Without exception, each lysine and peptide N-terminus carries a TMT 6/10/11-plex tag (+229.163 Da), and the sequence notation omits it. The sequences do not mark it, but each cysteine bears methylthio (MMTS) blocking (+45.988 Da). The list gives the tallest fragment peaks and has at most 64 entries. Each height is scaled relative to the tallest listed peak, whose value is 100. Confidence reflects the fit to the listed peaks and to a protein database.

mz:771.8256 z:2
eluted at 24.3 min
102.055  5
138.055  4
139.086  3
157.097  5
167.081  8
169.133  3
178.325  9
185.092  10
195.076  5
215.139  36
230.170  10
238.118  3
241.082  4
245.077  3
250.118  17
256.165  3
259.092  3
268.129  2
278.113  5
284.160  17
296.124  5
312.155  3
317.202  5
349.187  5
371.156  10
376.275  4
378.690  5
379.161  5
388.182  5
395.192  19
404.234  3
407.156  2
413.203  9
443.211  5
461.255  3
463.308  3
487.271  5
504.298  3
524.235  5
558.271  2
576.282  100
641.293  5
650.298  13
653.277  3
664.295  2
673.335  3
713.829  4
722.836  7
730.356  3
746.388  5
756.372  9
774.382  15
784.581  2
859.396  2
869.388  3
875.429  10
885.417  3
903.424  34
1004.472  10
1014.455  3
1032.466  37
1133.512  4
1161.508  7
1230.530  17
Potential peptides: {"SSGDPTEEES(ph)PV": "near certain, 99%"}
Monoisotopic mass: 1541.6337 Da | Precursor mass error: +1.9 ppm | Intensity explained: 67% | Bond coverage: 10 of 11 | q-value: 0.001 | Protein: Monocarboxylate transporter 1 (Slc16a1, P53986) | Protein positions: 482-493 | Cleavage: one end was not made by the enzyme | Order taken from the database: P11-V12
Annotation:
215.139  y2
317.202  b1
404.234  b2
461.255  b3
576.282  b4
673.335  b5
774.382  b6
903.424  b7
1032.466  b8
1161.508  b9
284.160  y3-H3PO4
413.203  y4-H3PO4
869.388  y8-H3PO4
558.271  b4-H2O
756.372  b6-H2O
885.417  b7-H2O
1014.455  b8-H2O
1230.530  b10-H3PO4
746.388  a6
875.429  a7
1004.472  a8
1133.512  a9
722.836  p-H3PO4^2
241.082  int(EE-H2O)
259.092  int(EE)
371.156  int(GDPT)
102.055  imm(E)
230.170  cleaved tag

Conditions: Source species: Mus musculus. Experimental condition: strain: C57BL/6J; material: quadriceps muscle; extract: TiO2 phosphopeptide enrichment (acetyl-lysine flow-through); sex: male; mixed groups: young, aged, aged + Corylin, pooled reference. Enzyme used for proteolysis: trypsin. The mass spectrometer used for acquisition was Orbitrap Fusion Lumos.